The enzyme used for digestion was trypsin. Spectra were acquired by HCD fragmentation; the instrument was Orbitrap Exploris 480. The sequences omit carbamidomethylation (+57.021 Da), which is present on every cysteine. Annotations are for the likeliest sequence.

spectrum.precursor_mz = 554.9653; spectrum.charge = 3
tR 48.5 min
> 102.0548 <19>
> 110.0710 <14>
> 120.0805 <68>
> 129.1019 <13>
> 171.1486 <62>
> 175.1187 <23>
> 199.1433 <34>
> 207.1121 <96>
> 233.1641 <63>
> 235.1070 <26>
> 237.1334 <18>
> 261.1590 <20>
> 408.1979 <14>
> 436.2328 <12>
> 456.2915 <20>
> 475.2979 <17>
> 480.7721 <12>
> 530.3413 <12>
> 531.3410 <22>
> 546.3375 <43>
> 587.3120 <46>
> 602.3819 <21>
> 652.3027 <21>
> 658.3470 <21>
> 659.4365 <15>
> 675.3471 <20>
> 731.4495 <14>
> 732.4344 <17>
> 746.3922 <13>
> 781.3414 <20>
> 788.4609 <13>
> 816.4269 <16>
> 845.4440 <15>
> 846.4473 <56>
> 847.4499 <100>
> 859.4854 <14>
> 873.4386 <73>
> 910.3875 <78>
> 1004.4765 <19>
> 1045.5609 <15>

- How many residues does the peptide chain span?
  16 residues.

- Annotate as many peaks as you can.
  y4 = 475.2979, y5 = 546.3375, y7 = 788.4609, y10 = 1045.5609, b2 = 237.1334, b4 = 408.1979, b8 = 746.3922, b10 = 1004.4765, y1-H2O = 129.1019, imm(E) = 102.0548, imm(H) = 110.0710

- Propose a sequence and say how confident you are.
  #1 VHGNPLGAEEIAATRK - good

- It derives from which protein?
  Transketolase (cbbT, Q1MC36, Rhizobium johnstonii), residues 259 to 274; number of other genes with the same peptide: 9.

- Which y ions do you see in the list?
  y4, y5, y7 and y10.

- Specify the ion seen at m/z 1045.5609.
  At m/z 1045.5609: y10, corresponding to the last 10 residues (GAEEIAATRK), charge 1+.

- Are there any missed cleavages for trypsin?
  1, C-terminal to R15.